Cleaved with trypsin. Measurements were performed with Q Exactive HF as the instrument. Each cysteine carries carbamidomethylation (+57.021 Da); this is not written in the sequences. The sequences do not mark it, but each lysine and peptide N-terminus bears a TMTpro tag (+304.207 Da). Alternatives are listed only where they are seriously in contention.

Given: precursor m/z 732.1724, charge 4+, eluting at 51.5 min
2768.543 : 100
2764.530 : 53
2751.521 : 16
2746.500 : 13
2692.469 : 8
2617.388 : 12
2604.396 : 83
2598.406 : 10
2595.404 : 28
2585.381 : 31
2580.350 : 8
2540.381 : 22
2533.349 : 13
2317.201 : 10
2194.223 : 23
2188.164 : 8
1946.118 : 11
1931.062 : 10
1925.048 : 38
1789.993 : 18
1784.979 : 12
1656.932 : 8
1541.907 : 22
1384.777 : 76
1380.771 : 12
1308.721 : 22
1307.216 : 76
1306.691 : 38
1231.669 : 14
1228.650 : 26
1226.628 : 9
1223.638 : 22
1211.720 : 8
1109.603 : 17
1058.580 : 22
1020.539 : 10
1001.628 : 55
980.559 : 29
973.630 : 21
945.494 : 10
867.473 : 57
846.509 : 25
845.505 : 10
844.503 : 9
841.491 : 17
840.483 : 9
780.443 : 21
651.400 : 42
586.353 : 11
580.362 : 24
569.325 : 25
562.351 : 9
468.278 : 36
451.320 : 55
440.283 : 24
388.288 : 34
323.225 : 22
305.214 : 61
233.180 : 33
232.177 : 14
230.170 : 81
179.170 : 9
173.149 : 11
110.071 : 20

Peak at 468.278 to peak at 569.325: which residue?
Measured gap 101.047 versus residue mass 101.048: a match to threonine (T).

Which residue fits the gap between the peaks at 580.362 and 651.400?
It works out to 71.038, which fits alanine (A) (residue mass 71.037).

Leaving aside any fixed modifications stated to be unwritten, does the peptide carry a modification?
None.

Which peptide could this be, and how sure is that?
1. YTKPNGDKELSEAEK (99%)

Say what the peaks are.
{"451.320": "y1", "580.362": "y2", "651.400": "y3", "780.443": "y4", "867.473": "y5", "980.559": "y6", "1109.603": "y7", "1541.907": "y8", "1656.932": "y9", "1925.048": "y12", "468.278": "b1", "569.325": "b2", "1001.628": "b3", "1384.777": "b7", "1946.118": "b9", "562.351": "y2-18", "440.283": "a1", "973.630": "a3", "945.494": "int. PNGDKE", "305.214": "intact tag"}